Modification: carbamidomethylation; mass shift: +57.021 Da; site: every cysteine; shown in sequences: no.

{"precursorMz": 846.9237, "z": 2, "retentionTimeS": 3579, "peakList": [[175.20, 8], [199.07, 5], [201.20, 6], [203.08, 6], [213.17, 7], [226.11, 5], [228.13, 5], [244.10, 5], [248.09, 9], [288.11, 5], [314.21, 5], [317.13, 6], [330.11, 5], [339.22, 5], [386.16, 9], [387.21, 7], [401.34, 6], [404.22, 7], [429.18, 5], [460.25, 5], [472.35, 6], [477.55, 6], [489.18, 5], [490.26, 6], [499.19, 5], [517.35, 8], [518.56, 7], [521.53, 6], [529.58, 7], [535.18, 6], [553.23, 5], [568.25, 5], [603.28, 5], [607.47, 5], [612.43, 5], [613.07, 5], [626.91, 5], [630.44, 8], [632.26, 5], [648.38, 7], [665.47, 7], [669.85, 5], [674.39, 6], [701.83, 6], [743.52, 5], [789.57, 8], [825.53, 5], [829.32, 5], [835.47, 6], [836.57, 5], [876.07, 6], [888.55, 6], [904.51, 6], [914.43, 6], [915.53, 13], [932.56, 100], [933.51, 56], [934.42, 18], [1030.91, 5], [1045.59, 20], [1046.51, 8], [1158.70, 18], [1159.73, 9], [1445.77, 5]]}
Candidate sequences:
1. SCSSLLIPGLTCTQR - high
Modifications: only the fixed ones
Formula: C69H121N21O24S2
Matched intensity: 54%
Bond coverage: 8 of 14
Organism: Mus musculus
Observed mass: 1691.833 Da
Residues whose order the peaks leave open: S1-C2, S3-L5, T11-Q14
Fragment matches: 175.20 [y_1] | 665.47 [y_5] | 835.47 [y_7] | 932.56 [y_8] | 1045.59 [y_9] | 1158.70 [y_10] | 1445.77 [y_13] | 248.09 [b_2] | 535.18 [b_5] | 915.53 [b_9] | 386.16 [y_3-H2O] | 914.43 [y_8-H2O] | 317.13 [b_3-H2O] | 517.35 [b_5-H2O] | 630.44 [b_6-H2O] | 743.52 [b_7-H2O] | 933.51 [y_8 isotope] | 1046.51 [y_9 isotope] | 1159.73 [y_10 isotope]

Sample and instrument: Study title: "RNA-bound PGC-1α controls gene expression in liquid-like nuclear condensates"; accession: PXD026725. Sample species: Mus musculus. Cleaved with trypsin. Low-resolution MS/MS; allow 0.5 m/z on fragment masses.